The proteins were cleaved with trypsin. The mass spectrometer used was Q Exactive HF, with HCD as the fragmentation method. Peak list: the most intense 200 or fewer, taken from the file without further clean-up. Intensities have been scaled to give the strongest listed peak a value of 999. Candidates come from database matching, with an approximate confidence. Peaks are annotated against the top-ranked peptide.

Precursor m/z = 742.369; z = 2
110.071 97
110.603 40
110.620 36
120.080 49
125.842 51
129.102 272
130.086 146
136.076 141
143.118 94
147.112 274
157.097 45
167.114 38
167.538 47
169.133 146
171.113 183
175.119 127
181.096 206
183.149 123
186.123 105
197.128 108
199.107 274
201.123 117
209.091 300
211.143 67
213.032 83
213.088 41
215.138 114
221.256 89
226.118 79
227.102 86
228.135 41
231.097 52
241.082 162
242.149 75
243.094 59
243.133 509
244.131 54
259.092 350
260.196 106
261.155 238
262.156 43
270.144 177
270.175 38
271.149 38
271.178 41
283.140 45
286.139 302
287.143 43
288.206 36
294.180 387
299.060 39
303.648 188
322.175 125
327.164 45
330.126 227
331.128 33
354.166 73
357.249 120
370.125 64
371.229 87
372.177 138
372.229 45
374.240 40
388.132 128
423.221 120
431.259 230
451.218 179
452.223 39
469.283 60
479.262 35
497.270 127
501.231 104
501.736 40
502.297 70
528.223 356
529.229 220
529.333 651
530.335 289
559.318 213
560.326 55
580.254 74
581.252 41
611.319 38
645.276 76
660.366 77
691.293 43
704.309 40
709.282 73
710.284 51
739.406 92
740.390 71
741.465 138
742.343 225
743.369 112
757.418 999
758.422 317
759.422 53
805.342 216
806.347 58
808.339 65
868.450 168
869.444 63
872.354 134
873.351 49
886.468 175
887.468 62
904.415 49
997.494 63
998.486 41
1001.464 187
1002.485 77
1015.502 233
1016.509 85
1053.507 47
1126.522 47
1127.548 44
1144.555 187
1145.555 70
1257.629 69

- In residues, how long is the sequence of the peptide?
  14 residues in total.

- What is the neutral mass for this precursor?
  Neutral mass: 1482.723 Da; formula: (m/z − 1.00728) × 2.

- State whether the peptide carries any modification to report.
  No reportable modification.

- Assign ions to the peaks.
  147.112: y1 +K | 261.155: y2 +N | 374.240: y3 +L | 431.259: y4 +G | 502.297: y5 +A | 559.318: y6 +G | 660.366: y7 +T | 757.418: y8 +P | 886.468: y9 +E | 1015.502: y10 +E | 1144.555: y11 +E | 1257.629: y12 +I | 227.102: b2 +EP | 129.102: y1-H2O | 130.086: y1-NH3 | 244.131: y2-NH3 | 739.406: y8-H2O | 740.390: y8-NH3 | 868.450: y9-H2O | 997.494: y10-H2O | 998.486: y10-NH3 | 209.091: b2-H2O | 322.175: b3-H2O | 451.218: b4-H2O | 580.254: b5-H2O | 199.107: a2 | 242.149: internal AGL | 327.164: internal PTGA | 354.166: internal IEE-H2O | 370.125: internal EEE-H2O | 372.177: internal IEE | 388.132: internal EEE | 497.270: internal PTGAGL | 262.156: y2 iso1 | 452.223: b4-H2O iso1 | 560.326: y6 iso1 | 581.252: b5-H2O iso1 | 758.422: y8 iso1 | 759.422: y8 iso2 | 887.468: y9 iso1 | 1016.509: y10 iso1 | 1145.555: y11 iso1

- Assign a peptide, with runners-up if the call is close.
  EPIEEEPTGAGLNK (confidence 0.99)